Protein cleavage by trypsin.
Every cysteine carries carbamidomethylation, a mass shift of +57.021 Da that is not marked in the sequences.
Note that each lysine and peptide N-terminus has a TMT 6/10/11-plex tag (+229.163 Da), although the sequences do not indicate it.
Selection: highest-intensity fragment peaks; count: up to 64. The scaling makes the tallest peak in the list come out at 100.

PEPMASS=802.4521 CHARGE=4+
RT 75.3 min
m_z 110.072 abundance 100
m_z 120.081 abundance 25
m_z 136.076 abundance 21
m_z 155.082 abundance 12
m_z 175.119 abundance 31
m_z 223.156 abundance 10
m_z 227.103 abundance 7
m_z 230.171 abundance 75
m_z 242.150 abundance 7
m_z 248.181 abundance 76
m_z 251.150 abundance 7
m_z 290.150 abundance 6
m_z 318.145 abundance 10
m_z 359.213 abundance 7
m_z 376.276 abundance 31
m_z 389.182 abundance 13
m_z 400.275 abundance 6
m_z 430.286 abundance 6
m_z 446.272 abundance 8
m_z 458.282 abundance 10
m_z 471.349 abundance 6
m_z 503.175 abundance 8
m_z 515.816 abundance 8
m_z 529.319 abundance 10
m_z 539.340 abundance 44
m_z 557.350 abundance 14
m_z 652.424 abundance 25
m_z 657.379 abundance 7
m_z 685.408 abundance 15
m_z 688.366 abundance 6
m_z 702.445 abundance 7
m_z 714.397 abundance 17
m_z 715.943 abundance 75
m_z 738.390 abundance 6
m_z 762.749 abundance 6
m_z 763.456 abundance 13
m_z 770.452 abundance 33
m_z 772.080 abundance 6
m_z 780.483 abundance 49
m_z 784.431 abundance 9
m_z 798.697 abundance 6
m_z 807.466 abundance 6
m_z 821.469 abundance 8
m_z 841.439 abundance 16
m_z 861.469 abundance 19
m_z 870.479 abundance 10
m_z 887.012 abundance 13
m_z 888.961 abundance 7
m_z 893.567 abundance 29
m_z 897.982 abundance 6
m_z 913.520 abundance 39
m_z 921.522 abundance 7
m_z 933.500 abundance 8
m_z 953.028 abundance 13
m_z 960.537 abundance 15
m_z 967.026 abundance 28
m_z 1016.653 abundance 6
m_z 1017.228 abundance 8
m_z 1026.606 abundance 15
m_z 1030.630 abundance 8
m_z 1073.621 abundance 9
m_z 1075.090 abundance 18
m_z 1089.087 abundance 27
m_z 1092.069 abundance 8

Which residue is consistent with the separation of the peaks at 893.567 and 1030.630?
The gap equals 137.063 and corresponds to histidine (H), which has a residue mass of 137.059.

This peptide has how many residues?
The peptide is 21 residues long.

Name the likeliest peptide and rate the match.
1. GLEQGFVLKPMNCPFHIQIYK: confident

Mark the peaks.
110.072 is imm. H, 120.081 is imm. F, 136.076 is imm. Y, 223.156 is HI-CO internal, 230.171 is intact tag, 242.150 is IQ internal, 251.150 is HI internal, 376.276 is y1, 400.275 is b2, 471.349 is LK internal, 503.175 is PMNC internal, 515.816 is y6^2, 529.319 is b3, 539.340 is y2, 652.424 is y3, 657.379 is b4, 714.397 is b5, 715.943 is b9^2, 763.456 is y4-NH3, 772.080 is b16^3, 780.483 is y4, 821.469 is b11-NH3^2, 861.469 is b6, 887.012 is b12^2, 888.961 is y12^2, 893.567 is y5, 960.537 is b7, 967.026 is b13^2, 1030.630 is y6, 1073.621 is b8, 1089.087 is b15^2

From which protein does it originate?
Threonine--tRNA ligase (thrS, Q31JY3), residues 284 to 304 (shared; other genes: 1).